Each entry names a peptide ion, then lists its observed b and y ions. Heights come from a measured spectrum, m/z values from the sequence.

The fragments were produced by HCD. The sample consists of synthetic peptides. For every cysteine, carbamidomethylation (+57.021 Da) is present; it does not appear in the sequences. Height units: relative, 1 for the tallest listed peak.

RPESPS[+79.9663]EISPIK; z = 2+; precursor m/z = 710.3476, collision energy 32
```
147.113: 0.630 y1
254.161: 0.290 b2
260.197: 0.090 y2
357.250: 1.000 y3
383.204: 0.120 b3
444.282: 0.490 y4
470.236: 0.140 b4
557.366: 0.170 y5
976.414: 0.120 b8
```

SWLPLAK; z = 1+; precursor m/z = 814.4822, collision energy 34
```
147.113: 0.030 y1
218.150: 0.250 y2
274.119: 0.370 b2
331.234: 0.070 y3
387.203: 0.090 b3
428.287: 1.000 y4
484.255: 0.070 b4
541.371: 0.100 y5
597.340: 0.010 b5
668.377: 0.020 b6
```

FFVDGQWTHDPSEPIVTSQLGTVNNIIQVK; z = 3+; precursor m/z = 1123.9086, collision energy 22
```
147.113: 0.333 y1
246.181: 0.250 y2
374.240: 0.389 y3
487.324: 0.222 y4
600.408: 0.056 y5
714.451: 0.083 y6
757.930: 0.056 y14^2
773.833: 0.056 b13^2
807.465: 0.028 y15^2
822.360: 0.083 b14^2
828.494: 0.556 y7
878.902: 0.139 b15^2
912.533: 0.167 y17^2
927.562: 0.194 y8
928.436: 0.167 b16^2
978.960: 0.111 b17^2
1022.476: 0.083 b18^2
1028.610: 0.222 y9
1085.631: 1.000 y10
1143.047: 0.444 b20^2
1198.715: 0.278 y11
1222.082: 0.056 b22^2
1233.532: 0.056 b10
1271.616: 0.056 b23^2
1326.774: 0.083 y12
1413.806: 0.083 y13
1442.201: 0.083 b26^2
1498.743: 0.056 b27^2
1514.854: 0.111 y14
1546.660: 0.250 b13
1562.772: 0.028 b28^2
1756.797: 0.083 b15
```

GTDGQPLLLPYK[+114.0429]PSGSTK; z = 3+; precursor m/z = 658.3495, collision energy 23
```
159.076: 0.130 b2
274.103: 0.040 b3
288.653: 0.020 y6^2
331.125: 0.040 b4
409.722: 0.030 y7^2
459.183: 0.140 b5
539.780: 0.450 y9^2
576.299: 0.190 y6
596.322: 0.150 y10^2
652.864: 0.030 y11^2
669.320: 0.020 b7
709.406: 0.020 y12^2
757.932: 1.000 y13^2
782.404: 0.070 b8
818.437: 0.030 y7
821.962: 0.040 y14^2
850.473: 0.090 y15^2
895.488: 0.080 b9
907.986: 0.250 y16^2
981.500: 0.020 y8
1078.553: 0.400 y9
1191.637: 0.070 y10
1304.721: 0.020 y11
```

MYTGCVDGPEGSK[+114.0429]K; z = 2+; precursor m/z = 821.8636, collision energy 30
```
147.113: 0.060 y1
295.111: 0.360 b2
389.251: 0.130 y2
396.159: 0.150 b3
453.180: 0.050 b4
476.283: 0.090 y3
533.304: 0.290 y4
595.777: 0.070 y10^2
613.211: 0.060 b5
624.288: 0.080 y11^2
674.812: 0.270 y12^2
712.279: 0.030 b6
756.343: 0.120 y13^2
759.400: 0.330 y6
816.421: 1.000 y7
827.306: 0.060 b7
931.448: 0.880 y8
1030.516: 0.440 y9
1190.547: 0.190 y10
1247.568: 0.460 y11
1348.616: 0.360 y12
```

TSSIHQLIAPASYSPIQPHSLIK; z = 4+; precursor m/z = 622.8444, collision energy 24
```
147.113: 0.050 y1
189.087: 0.050 b2
260.197: 0.020 y2
327.664: 0.010 b6^2
347.716: 0.050 y6^2
384.206: 0.100 b7^2
411.745: 0.010 y7^2
440.748: 0.130 b8^2
460.313: 0.030 y4
476.267: 0.090 b9^2
513.284: 1.000 y14^3
516.814: 0.240 y9^2
524.793: 0.050 b10^2
526.262: 0.030 b5
536.963: 0.190 y15^3
560.330: 0.190 y10^2
597.372: 0.020 y5
603.828: 0.020 b12^2
641.861: 0.070 y11^2
654.321: 0.070 b6
685.377: 0.210 y12^2
694.425: 0.310 y6
720.896: 0.140 y13^2
728.875: 0.020 b14^2
767.405: 0.270 b7
769.422: 0.700 y14^2
796.441: 0.030 y22^3
804.941: 0.160 y15^2
822.483: 0.060 y7
861.483: 0.010 y16^2
880.489: 0.200 b8
935.567: 0.020 y8
951.526: 0.380 b9
1032.620: 0.130 y9
1119.652: 0.060 y10
1369.747: 0.010 y12
```

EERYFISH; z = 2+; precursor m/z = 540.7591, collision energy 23
```
156.077: 0.960 y1
243.109: 0.550 y2
356.193: 0.080 y3
411.716: 0.080 y6^2
415.194: 0.030 b3
463.224: 0.020 b7^2
476.238: 0.420 y7^2
503.261: 0.030 y4
666.325: 0.030 y5
725.325: 0.110 b5
838.409: 0.680 b6
925.441: 1.000 b7
```

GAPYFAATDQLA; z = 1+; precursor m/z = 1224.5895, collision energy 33
```
226.119: 0.920 b3
331.198: 0.030 y3
389.182: 1.000 b4
536.250: 0.830 b5
547.272: 0.030 y5
607.287: 0.900 b6
618.309: 0.030 y6
678.325: 0.560 b7
689.346: 0.020 y7
779.372: 0.200 b8
836.415: 0.030 y8
894.399: 0.500 b9
999.478: 0.010 y9
1022.458: 0.240 b10
1135.542: 0.100 b11
```

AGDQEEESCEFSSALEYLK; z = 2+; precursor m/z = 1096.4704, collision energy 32
```
129.066: 0.060 b2
147.113: 0.380 y1
244.093: 0.770 b3
260.197: 0.310 y2
372.151: 0.270 b4
423.260: 0.770 y3
501.194: 0.260 b5
552.303: 0.490 y4
630.237: 0.120 b6
665.387: 0.490 y5
736.424: 0.330 y6
759.279: 0.170 b7
823.456: 0.450 y7
910.488: 0.690 y8
1057.556: 0.970 y9
1186.599: 0.390 y10
1346.630: 0.570 y11
1433.662: 1.000 y12
1562.704: 0.430 y13
1691.747: 0.550 y14
```

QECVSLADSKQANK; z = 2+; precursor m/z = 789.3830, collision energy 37
```
147.113: 0.182 y1
258.108: 0.530 b2
261.156: 0.288 y2
332.193: 0.333 y3
418.139: 0.576 b3
460.251: 0.379 y4
487.767: 0.030 y9^2
517.208: 0.030 b4
580.817: 0.045 y11^2
588.346: 0.182 y5
675.378: 0.606 y6
716.330: 0.061 b13^2
725.354: 0.030 y13^2
790.405: 0.409 y7
861.442: 0.818 y8
974.527: 0.348 y9
1061.559: 1.000 y10
1160.627: 0.197 y11
1320.658: 0.136 y12
```

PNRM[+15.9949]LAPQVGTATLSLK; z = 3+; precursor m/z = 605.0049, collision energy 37
```
147.113: 0.240 y1
184.606: 0.030 b3^2
212.103: 0.090 b2
258.123: 0.220 b4^2
260.197: 0.160 y2
314.665: 0.340 b5^2
347.229: 0.330 y3
350.184: 0.340 b6^2
368.204: 0.120 b3
398.710: 0.270 b7^2
460.313: 0.190 y4
462.740: 0.190 b8^2
512.274: 0.020 b9^2
515.240: 0.130 b4
540.785: 0.020 b10^2
557.827: 0.040 y11^2
561.361: 0.190 y5
628.324: 0.230 b5
632.398: 0.150 y6
699.361: 1.000 b6
733.445: 0.130 y7
790.467: 0.660 y8
889.535: 0.360 y9
924.472: 0.170 b8
1017.594: 0.040 y10
1114.647: 0.100 y11
```